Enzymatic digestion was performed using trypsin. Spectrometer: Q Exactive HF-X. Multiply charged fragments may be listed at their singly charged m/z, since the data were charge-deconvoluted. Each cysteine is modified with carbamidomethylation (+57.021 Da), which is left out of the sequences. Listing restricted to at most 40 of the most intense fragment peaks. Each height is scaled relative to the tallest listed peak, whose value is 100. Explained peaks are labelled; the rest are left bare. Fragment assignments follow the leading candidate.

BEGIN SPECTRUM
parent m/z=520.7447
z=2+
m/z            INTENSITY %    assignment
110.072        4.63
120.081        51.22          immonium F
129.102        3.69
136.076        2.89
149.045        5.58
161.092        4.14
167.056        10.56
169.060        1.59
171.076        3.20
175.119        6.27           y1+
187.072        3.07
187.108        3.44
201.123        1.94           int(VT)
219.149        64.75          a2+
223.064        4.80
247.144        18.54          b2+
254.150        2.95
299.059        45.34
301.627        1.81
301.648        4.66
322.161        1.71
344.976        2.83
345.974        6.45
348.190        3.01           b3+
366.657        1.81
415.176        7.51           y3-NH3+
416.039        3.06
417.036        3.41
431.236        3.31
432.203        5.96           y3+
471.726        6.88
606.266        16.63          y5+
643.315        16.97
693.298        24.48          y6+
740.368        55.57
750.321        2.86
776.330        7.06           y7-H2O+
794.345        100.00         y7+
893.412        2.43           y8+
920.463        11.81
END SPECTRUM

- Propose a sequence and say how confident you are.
  FVTSSSPCR
Confidence: secure